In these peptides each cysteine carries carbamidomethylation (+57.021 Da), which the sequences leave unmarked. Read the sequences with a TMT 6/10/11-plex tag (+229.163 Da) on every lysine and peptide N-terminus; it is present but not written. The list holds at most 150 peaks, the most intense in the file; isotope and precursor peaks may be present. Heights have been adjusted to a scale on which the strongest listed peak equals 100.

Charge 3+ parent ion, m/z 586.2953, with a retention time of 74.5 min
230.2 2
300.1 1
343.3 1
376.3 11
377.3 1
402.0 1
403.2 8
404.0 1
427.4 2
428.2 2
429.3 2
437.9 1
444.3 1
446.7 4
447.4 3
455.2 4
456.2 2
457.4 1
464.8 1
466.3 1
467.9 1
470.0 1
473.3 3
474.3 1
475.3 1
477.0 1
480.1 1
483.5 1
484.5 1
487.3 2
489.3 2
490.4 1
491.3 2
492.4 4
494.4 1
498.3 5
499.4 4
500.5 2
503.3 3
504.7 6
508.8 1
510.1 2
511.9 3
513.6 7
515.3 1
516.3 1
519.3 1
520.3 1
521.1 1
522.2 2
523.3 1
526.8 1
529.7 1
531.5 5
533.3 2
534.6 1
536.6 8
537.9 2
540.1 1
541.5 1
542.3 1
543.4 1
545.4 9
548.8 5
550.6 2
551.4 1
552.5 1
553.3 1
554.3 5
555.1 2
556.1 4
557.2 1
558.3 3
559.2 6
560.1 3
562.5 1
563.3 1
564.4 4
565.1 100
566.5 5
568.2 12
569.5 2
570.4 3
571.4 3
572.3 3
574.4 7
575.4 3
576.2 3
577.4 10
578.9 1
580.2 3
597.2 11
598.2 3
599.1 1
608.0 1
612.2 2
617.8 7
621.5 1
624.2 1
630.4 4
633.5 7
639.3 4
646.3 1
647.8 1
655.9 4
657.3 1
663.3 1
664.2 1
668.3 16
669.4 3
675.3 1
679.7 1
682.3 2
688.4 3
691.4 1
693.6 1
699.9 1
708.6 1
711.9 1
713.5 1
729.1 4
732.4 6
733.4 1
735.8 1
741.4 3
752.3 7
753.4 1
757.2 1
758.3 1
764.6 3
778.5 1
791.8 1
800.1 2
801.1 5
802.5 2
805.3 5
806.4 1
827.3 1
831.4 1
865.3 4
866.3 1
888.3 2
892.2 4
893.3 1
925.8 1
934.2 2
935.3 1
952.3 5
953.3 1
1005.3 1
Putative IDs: {"M(+15.99)DFILSHAVYCR": "near certain, 99%"}
PTMs: oxidation on M1 | Monoisotopic mass: 1755.8639 Da | Precursor mass error: +0.1 ppm | Share of listed intensity explained: 16% | Cleavages seen: 7 of 11 | Protein's organism: Homo sapiens | Residues the ladder does not order: M1-F3, Y10-R12
Interpreted peaks: y6(2+) 403.2; y7(2+) 446.7; y3 498.3; y8(2+) 503.3; b7(2+) 545.4; y4 597.2; y4 iso1 598.2; b3 639.3; y5 668.3; y5 iso1 669.4; b4 752.3; b4 iso1 753.4; y6 805.3; y6 iso1 806.4

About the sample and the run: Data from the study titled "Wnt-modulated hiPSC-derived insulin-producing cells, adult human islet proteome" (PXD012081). Origin (species): Homo sapiens. Sample conditions: run type: fraction series; material: hiPSC-derived pancreatic endocrine cells and adult pancreatic islets (mixed in TMT pool); extract: basic pH reversed-phase peptide fraction. Protease for the digest: trypsin. The peptide ions were fragmented by CID; the mass spectrometer was Orbitrap Fusion. Fragment masses are of low resolution, good to about 0.5 m/z.